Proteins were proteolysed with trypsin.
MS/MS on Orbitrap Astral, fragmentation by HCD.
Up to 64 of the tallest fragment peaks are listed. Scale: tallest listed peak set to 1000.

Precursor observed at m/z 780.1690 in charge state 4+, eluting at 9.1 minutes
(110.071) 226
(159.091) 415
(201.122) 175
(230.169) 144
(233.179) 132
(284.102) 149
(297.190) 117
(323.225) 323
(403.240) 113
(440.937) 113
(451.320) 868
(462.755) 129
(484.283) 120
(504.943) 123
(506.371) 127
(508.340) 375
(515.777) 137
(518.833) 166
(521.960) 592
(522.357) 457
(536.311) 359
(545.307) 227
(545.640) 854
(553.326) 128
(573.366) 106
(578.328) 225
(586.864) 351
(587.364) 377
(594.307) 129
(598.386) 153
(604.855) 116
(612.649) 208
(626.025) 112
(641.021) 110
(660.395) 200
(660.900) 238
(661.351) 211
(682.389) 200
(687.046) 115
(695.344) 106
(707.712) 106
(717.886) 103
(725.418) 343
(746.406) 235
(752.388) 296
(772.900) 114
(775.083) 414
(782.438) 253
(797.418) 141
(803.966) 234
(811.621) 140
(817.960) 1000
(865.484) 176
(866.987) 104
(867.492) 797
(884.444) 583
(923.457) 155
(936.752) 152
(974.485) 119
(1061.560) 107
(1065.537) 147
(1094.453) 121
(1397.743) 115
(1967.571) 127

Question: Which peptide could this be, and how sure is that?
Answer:
1. (tmtpro)-K(tmtpro)GELHFENAVWNSISDC(cam)AK(tmtpro) - 0.99

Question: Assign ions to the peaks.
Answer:
| m/z | ion |
|---|---|
| 110.071 | imm(H) |
| 159.091 | imm(W) |
| 201.122 | internal SI |
| 440.937 | b_6+++ |
| 451.320 | y_1 |
| 518.833 | b_4++ |
| 521.960 | b_8+++ |
| 522.357 | y_2 |
| 545.640 | b_9+++ |
| 587.364 | b_5++ |
| 660.900 | b_6++ |
| 682.389 | y_3 |
| 707.712 | b_13+++ |
| 725.418 | b_7++ |
| 782.438 | b_8++ |
| 797.418 | y_4 |
| 817.960 | b_9++ |
| 867.492 | b_10++ |
| 884.444 | y_5 |

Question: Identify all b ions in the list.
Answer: b4, b5, b6, b7, b8, b9, b10 and b13.